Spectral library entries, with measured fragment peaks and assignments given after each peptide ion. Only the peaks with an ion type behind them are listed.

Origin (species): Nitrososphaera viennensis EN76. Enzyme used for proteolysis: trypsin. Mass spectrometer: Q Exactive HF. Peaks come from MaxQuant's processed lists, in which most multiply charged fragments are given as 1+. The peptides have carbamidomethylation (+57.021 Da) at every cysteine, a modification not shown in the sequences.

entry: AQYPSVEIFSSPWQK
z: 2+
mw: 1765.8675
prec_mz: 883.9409
m/z (Th)  rel_int   annotation
=============================
136.076   0.064     immonium Y
183.077   0.246     b2-NH3
200.103   1.000     b2
257.162   0.072     y2-H2O
258.144   0.052     y2-NH3
275.171   0.094     y2
363.166   0.129     b3
413.203   0.190     int PSVE
526.287   0.088     int PSVEI
558.304   0.814     y4
732.368   0.236     y6
879.437   0.400     y7
992.521   0.129     y8
1121.560  0.305     y9
1220.632  0.097     y10
1404.715  0.762     y12
1567.782  0.399     y13
Estimated confidence: very strong, 99%